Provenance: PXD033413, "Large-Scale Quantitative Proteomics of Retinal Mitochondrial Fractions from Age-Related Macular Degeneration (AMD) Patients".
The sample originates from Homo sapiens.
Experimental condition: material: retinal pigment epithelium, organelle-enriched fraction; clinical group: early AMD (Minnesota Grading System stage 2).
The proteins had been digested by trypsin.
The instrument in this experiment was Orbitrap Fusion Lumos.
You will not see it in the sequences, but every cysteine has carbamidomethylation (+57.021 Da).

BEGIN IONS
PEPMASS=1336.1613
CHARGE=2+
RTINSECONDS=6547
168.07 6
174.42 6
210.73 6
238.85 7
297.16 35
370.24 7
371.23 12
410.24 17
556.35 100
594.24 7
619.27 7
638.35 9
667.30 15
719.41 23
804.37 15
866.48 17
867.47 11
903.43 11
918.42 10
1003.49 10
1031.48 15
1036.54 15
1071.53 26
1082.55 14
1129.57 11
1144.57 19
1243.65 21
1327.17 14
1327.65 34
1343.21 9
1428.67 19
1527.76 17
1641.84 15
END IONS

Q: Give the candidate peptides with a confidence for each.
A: TEALN(deam)HHNLLVCSVTDFYPAQIK
Confidence: 0.85
Other contenders: none of these - 0.15

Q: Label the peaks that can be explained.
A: 556.35 y5, 719.41 y6, 866.48 y7, 1082.55 y9, 1428.67 y12, 1527.76 y13, 1071.53 y18^2, 667.30 b6, 804.37 b7, 918.42 b8, 1031.48 b9, 1144.57 b10, 1243.65 b11, 903.43 b16^2, 370.24 y3-H2O, 371.23 y3-NH3, 1327.17 prec-H2O^2, 1327.65 prec-NH3^2, 297.16 internal PAQ, 410.24 internal PAQI

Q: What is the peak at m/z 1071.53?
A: Ion: y18^2. m/z: 1071.53. Corresponds to the last 18 residues (HHNLLVCSVTDFYPAQIK), charge 2+.

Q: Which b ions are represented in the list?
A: b6, b7, b8, b9, b10, b11 and b16.